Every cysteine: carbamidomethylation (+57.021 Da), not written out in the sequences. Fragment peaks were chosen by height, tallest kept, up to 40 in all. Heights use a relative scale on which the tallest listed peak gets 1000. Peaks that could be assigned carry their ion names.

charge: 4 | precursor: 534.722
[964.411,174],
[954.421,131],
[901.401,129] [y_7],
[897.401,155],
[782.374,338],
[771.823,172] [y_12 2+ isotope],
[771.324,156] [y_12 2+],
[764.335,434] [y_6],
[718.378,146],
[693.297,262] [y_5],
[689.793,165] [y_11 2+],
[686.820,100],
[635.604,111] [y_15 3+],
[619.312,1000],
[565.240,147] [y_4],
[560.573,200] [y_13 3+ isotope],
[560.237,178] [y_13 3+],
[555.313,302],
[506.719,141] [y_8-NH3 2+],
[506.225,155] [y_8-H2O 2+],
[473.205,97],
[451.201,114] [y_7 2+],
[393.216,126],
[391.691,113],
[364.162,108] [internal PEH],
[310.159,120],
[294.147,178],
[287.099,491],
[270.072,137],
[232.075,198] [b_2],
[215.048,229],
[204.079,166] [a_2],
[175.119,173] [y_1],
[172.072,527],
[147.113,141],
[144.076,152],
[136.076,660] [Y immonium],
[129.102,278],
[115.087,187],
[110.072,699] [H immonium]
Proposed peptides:
1. ACPEHYYADQHAQTCER, 0.99
Mods: only the fixed ones
Theoretical neutral mass: 2134.8585 Da
Intensity explained: 46%
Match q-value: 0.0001
Organism: Mus musculus
Observed mass: 2134.859 Da
Residues the ladder does not order: A1-C2, P3-E4, Y7-Q10, T14-E16

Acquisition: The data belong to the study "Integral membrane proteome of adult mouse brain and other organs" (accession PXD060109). Sample source (organism): Mus musculus. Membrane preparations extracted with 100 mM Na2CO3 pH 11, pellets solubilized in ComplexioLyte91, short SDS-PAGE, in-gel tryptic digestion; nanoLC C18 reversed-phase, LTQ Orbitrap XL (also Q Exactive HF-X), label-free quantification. The digest was prepared with trypsin.